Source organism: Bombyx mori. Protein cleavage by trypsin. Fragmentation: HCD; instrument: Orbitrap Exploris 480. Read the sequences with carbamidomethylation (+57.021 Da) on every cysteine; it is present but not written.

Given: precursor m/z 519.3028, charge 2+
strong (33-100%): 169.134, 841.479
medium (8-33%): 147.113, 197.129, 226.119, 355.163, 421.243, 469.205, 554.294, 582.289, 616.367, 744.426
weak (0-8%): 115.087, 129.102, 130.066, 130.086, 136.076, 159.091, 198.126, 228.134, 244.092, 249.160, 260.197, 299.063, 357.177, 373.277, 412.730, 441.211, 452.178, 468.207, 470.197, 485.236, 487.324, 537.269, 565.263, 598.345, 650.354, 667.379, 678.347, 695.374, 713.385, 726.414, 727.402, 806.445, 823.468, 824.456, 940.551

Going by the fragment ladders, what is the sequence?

The neutral mass is 1036.591 Da for the 2+ precursor at m/z 519.3028.

Starting from water plus a proton (19.018), the y series reads from the C-terminus:
y1 147.113: +128.095 = K
y2 260.197: +113.084 = L/I
y3 373.277: +113.080 = L/I
y4 487.324: +114.047 = N
y5 616.367: +129.043 = E
y6 744.426: +128.059 = Q
y7 841.479: +97.053 = P
y8 940.551: +99.072 = V
From the end of the y ladder to the whole peptide (MH+): 97.05 = P

The spectrum is assigned to PVPQENLIK, calculated mass 1036.592 Da. Telling L from I takes more than these masses.

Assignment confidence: 99%
Peak annotations:
147.113 → y1
260.197 → y2
373.277 → y3
487.324 → y4
616.367 → y5
744.426 → y6
841.479 → y7
421.243 → y7²⁺
940.551 → y8
197.129 → b2
129.102 → y1-H2O
130.086 → y1-NH3
726.414 → y6-H2O
727.402 → y6-NH3
823.468 → y7-H2O
824.456 → y7-NH3
412.730 → y7-NH3²⁺
169.134 → a2
198.126 → internal-PQ-CO
226.119 → internal-PQ
228.134 → internal-NL
244.092 → internal-EN
355.163 → internal-PQE
357.177 → internal-ENL
469.205 → internal-PQEN
485.236 → internal-QENL
582.289 → internal-PQENL
695.374 → internal-PQENLI